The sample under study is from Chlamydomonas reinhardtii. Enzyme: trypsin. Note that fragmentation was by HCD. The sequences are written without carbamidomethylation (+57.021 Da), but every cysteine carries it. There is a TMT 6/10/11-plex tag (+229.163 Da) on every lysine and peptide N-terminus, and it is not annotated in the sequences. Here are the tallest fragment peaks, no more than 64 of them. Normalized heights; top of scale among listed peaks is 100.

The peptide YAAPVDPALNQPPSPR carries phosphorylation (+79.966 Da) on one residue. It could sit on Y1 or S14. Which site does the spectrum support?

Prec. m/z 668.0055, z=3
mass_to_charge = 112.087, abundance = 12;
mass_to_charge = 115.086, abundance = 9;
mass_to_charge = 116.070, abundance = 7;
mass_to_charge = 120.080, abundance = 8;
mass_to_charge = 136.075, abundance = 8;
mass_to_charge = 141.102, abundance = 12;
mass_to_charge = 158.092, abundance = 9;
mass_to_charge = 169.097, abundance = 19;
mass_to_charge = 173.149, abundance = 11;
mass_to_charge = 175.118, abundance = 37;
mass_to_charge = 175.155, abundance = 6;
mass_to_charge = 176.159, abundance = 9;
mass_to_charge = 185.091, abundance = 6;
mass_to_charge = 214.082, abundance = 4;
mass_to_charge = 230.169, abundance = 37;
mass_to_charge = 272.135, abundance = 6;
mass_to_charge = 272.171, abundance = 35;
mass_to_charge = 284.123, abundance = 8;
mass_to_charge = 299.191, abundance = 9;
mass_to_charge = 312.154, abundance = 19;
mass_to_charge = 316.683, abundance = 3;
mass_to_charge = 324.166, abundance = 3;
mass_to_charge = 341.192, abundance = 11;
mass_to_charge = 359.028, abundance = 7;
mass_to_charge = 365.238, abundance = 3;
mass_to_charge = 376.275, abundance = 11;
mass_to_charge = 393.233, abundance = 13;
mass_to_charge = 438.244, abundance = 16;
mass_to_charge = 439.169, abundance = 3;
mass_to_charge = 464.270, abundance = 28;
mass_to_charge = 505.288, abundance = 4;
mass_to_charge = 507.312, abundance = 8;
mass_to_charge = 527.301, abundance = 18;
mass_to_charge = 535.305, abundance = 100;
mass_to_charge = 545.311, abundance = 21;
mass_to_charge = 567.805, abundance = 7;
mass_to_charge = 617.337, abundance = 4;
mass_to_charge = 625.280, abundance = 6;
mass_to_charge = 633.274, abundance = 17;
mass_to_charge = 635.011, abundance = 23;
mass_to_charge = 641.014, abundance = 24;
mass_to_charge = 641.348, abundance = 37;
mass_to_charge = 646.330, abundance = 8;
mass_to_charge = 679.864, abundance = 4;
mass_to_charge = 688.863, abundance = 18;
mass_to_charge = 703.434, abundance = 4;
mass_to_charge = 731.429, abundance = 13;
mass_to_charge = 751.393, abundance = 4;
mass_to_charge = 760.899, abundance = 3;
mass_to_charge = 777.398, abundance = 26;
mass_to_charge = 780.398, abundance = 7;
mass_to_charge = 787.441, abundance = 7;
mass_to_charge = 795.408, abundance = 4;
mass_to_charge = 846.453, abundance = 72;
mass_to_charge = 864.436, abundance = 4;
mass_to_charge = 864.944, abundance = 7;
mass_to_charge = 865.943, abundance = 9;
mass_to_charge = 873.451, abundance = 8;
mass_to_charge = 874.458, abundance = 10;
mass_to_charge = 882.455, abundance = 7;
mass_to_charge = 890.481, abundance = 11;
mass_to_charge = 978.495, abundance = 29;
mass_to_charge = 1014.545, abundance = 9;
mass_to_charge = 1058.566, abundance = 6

Agreement with b2 at 464.270, y5 at 633.274 and b6 at 846.453 is found for S14 but not for Y1. The residue carrying it is S14: YAAPVDPALNQPPS(ph)PR.

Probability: 99%
Fragment ions:
| m/z | ion |
|---|---|
| 175.118 | y1 |
| 272.171 | y2 |
| 439.169 | y3 |
| 633.274 | y5 |
| 393.233 | b1 |
| 464.270 | b2 |
| 535.305 | b3 |
| 731.429 | b5 |
| 846.453 | b6 |
| 1014.545 | b8 |
| 158.092 | y1-NH3 |
| 341.192 | y3-H3PO4 |
| 438.244 | y4-H3PO4 |
| 777.398 | y7-H3PO4 |
| 890.481 | y8-H3PO4 |
| 1058.566 | y10-H3PO4 |
| 365.238 | a1 |
| 507.312 | a3 |
| 703.434 | a5 |
| 141.102 | internal-AP-CO |
| 169.097 | internal-AP |
| 284.123 | internal-DPA |
| 312.154 | internal-PVD |
| 112.087 | immonium R-NH3 |
| 136.075 | immonium Y |
| 230.169 | cleaved tag |